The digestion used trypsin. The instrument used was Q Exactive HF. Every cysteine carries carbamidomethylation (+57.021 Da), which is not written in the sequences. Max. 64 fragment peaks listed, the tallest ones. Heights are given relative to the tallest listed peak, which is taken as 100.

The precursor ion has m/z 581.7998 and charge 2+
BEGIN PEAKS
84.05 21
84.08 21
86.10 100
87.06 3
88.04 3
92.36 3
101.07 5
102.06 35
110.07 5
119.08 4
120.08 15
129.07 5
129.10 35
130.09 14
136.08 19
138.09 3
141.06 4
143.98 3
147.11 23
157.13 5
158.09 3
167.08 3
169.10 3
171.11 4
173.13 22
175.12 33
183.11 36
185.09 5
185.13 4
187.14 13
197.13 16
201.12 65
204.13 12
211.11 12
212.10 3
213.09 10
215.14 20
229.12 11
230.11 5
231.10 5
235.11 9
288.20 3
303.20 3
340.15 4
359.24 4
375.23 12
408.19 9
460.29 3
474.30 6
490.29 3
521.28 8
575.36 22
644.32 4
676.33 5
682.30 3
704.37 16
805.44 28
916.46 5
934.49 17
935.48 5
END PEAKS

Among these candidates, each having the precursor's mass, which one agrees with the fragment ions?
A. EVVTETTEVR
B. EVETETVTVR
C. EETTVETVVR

The peptide is EVETETVTVR (B). Number of matched b and y ions: 3 for A, 7 for B and 2 for C.

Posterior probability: 0.99
Peak labels: 84.05 [imm(E-H2O)] | 102.06 [a1] | 158.09 [y1-NH3] | 175.12 [y1] | 201.12 [a2] | 211.11 [b2-H2O] | 229.12 [b2] | 340.15 [b3-H2O] | 375.23 [y3] | 474.30 [y4] | 575.36 [y5] | 805.44 [y7] | 916.46 [y8-H2O] | 934.49 [y8]